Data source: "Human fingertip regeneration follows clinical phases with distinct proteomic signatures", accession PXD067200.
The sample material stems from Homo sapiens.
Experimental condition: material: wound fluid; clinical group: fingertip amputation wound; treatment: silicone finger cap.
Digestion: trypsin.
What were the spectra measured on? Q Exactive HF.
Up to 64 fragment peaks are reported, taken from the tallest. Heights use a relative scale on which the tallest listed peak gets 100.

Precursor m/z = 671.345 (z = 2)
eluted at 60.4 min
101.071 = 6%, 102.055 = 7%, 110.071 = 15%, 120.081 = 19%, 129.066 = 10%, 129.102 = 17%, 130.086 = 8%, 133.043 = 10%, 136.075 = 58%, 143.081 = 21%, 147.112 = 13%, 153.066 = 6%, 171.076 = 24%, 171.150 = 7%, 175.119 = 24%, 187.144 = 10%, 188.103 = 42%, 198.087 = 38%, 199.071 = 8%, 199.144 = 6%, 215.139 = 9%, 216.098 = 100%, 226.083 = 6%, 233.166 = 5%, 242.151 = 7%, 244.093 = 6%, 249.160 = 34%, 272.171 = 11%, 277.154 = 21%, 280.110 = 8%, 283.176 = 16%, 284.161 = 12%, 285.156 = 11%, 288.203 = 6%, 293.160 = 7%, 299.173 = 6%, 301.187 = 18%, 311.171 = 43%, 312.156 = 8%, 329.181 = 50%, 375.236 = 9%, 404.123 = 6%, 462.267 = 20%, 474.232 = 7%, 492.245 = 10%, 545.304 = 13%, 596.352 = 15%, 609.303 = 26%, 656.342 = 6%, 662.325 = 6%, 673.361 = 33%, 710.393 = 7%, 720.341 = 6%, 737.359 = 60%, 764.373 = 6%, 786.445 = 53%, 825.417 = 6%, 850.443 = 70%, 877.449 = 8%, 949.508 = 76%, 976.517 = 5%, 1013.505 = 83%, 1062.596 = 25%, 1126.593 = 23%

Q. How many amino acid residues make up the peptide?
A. Residues: 11.

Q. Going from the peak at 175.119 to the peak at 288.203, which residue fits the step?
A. The gap comes to 113.084. The residue that fits is leucine or isoleucine (L/I), residue mass 113.084.

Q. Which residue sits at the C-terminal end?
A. Arginine (R).

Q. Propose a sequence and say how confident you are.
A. NTLYLQM[Oxidation]SSLR, confident

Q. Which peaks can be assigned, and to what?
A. imm(Q) (101.071) | imm(Y) (136.075) | y1+ (175.119) | internal TL-CO (187.144) | a2+ (188.103) | b2-H2O+ (198.087) | b2-NH3+ (199.071) | internal TL (215.139) | b2+ (216.098) | internal LQ (242.151) | internal LY-CO (249.160) | internal LY (277.154) | y2+ (288.203) | a3+ (301.187) | b3-H2O+ (311.171) | b3-NH3+ (312.156) | b3+ (329.181) | y3+ (375.236) | y4+ (462.267) | b4-H2O+ (474.232) | b4+ (492.245) | y5-CH4SO+ (545.304) | y5+ (609.303) | y6-CH4SO+ (673.361) | y6-NH3+ (720.341) | y6+ (737.359) | y7-CH4SO+ (786.445) | y7+ (850.443) | y8-CH4SO+ (949.508) | y8+ (1013.505) | y9-CH4SO+ (1062.596) | y9+ (1126.593)